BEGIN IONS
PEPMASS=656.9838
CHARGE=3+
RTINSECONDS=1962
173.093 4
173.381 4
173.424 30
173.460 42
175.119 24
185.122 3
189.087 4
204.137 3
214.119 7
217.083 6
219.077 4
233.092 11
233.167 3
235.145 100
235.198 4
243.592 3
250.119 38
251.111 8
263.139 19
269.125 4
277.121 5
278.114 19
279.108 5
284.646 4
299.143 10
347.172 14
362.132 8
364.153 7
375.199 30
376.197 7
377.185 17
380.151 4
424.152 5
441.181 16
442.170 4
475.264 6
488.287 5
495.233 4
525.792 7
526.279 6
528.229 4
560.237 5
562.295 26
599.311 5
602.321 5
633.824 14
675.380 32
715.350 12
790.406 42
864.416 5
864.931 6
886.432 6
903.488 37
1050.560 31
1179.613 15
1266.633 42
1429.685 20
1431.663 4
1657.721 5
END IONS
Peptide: YVNYYSEFLDISKGDR (confidence 99%)
Modified residues: none
Elemental formula: C90H129N21O29
Theoretical neutral mass: 1967.9265 Da
Explained intensity: 68%
Bond coverage: 13 of 15
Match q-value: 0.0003
From protein: AMP-binding enzyme (HMPREF0397_1293, D5RDK8)
Residues: 29-44
Taxon: Fusobacterium nucleatum
Peak labels: 175.119 y1, 189.087 internal SE-CO, 214.119 internal VN, 217.083 internal SE, 235.145 a2, 250.119 internal NY-CO, 263.139 b2, 277.121 internal EF, 278.114 internal NY, 347.172 y3, 364.153 internal SEF, 377.185 b3, 441.181 internal NYY, 475.264 y4, 525.792 y9++, 562.295 y5, 633.824 y11++, 675.380 y6, 715.350 y12++, 790.406 y7, 903.488 y8, 1050.560 y9, 1179.613 y10, 1266.633 y11, 1429.685 y12

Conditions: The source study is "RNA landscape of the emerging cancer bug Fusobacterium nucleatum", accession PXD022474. The sample was obtained from Fusobacterium nucleatum subsp. nucleatum ATCC 23726. Recorded for this sample: strain: ATCC 23726. Digestion enzyme: trypsin. The instrument in this experiment was Orbitrap Fusion; ions were fragmented by HCD.